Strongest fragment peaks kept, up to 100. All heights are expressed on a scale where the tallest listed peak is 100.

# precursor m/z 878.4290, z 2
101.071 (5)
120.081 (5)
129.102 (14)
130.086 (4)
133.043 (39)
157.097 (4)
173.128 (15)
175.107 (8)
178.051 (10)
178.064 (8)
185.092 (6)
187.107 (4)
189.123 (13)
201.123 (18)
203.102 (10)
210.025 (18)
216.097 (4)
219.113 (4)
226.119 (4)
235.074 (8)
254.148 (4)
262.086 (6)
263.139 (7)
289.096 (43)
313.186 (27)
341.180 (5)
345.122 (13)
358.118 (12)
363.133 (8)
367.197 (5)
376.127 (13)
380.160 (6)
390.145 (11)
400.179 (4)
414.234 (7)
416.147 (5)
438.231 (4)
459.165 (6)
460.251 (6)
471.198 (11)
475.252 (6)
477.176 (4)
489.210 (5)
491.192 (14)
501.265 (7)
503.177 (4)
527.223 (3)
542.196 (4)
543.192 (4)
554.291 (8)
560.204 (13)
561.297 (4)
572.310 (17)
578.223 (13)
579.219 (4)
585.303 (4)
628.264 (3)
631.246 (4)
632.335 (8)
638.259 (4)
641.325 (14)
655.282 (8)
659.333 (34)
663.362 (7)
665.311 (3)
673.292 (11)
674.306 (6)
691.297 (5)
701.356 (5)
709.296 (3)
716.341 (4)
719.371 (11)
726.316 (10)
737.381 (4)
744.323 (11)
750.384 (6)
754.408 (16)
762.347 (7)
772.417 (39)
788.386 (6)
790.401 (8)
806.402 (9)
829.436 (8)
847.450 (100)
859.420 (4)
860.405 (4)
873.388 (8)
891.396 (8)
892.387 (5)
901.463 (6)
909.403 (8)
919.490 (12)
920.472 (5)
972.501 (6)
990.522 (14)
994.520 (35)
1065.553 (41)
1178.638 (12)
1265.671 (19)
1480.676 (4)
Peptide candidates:
#1 TTC[+57.0215]QSIAFPSKTSASIG (99%)
PTMs: carbamidomethylation on C3; Formula: C74H122N20O27S; Calculated monoisotopic mass: 1754.8509 Da; Share of listed intensity explained: 46%; Bond coverage: 9 of 16; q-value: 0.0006; From protein: Myelin proteolipid protein (PLP1, P60201); Precursor neutral mass: 1754.843 Da; Specificity: one end was not made by the enzyme; Residues whose order the peaks leave open: P9-S10, K11-S15, I16-G17
Marked peaks:
  189.123 y2
  663.362 y7
  847.450 y9
  994.520 y10
  1065.553 y11
  1178.638 y12
  1265.671 y13
  203.102 b2
  363.133 b3
  491.192 b4
  578.223 b5
  762.347 b7
  909.403 b8
  829.436 y9-18
  185.092 b2-18
  345.122 b3-18
  673.292 b6-18
  891.396 b8-18
  892.387 b8-17
  175.107 a2
  313.186 int. PSK
  358.118 int. C[+57.0215]QS-18
  376.127 int. C[+57.0215]QS
  390.145 int. TC[+57.0215]Q
  414.234 int. PSKT
  460.251 int. FPSK
  477.176 int. TC[+57.0215]QS
  489.210 int. C[+57.0215]QSI
  501.265 int. PSKTS
  101.071 imm. Q
  120.081 imm. F
  133.043 imm. C(cam)

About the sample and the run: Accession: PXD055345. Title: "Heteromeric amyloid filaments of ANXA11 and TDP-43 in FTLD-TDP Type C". Source organism: Homo sapiens. Experimental condition: material: prefrontal cortex, sarkosyl-insoluble filament extract; clinical group: FTLD-TDP type C; extract: sarkosyl-insoluble, chymotrypsin digest; fraction: 4. Digestion was done with chymotrypsin. The instrument in this experiment was Q Exactive Plus; ions were fragmented by HCD.